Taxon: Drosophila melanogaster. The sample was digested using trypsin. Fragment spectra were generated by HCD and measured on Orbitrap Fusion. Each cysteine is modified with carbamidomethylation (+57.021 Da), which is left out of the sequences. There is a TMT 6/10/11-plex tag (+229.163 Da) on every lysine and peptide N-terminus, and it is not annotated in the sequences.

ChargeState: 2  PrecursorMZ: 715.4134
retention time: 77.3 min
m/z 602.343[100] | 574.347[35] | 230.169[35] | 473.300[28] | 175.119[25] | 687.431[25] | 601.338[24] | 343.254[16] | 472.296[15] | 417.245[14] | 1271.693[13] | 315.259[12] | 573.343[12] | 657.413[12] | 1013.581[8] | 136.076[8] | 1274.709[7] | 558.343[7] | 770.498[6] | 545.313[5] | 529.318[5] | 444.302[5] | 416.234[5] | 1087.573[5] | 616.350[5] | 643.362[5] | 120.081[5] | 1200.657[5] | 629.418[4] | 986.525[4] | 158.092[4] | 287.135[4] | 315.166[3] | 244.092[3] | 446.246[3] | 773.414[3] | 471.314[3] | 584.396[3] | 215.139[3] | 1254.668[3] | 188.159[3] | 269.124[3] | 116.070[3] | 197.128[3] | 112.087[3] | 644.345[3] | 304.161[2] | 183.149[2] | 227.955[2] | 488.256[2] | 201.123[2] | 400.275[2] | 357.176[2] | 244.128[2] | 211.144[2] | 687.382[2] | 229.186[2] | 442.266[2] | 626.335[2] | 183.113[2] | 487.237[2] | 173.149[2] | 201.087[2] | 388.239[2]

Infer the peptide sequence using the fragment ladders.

With m/z 715.4134 and charge 2+, the precursor has a neutral mass of 1428.812 Da.

Start at 19.018 (water plus a proton) and follow the y series from the C-terminus:
y1 175.119: +156.101 = R
y2 304.161: +129.042 = E
y3 417.245: +113.084 = L/I
y? 773.414: +356.169 = an unresolved gap
y? 986.525: +213.111 = a gap consistent with G + R, or N + V
y? 1087.573: +101.048 = T
Final y -> MH+: 342.25 = L/I with the terminal +229.16

We read the b series from the N-terminus, starting from a proton (1.007):
b1 343.254: +342.247 = L/I with the terminal +229.16
b2 444.302: +101.048 = T
b3 558.343: +114.041 = N
b4 657.413: +99.070 = V
b5 770.498: +113.085 = L/I
b7 1013.581: +243.083 = a gap consistent with D + Q, or E + N, or G + W
Beyond the last b ion, up to the whole peptide (MH+, less water): 398.23 = an unresolved gap

Sequence with mass gaps: LTNVL<gap 243.083>LER. Each L may be isoleucine.

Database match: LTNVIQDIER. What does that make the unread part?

243.083 Da is QD, whose residues add up to 243.086.
The whole peptide comes to 1428.814 Da, against 1428.812 measured.

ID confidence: firm, 99%
Ion assignments: cleaved tag at 230.169; y(1) at 175.119; b(1) at 343.254; y(3) at 417.245; a(1) at 315.259; b(4) at 657.413; b(7) at 1013.581; b(3) at 558.343; b(5) at 770.498; b(2) at 444.302; y(9) at 1087.573; a(4) at 629.418; y(8) at 986.525; y(1)-NH3 at 158.092; y(2)-NH3 at 287.135; internal-TNV at 315.166; y(6) at 773.414; imm. R-NH3 at 112.087; y(2) at 304.161; internal-IQD at 357.176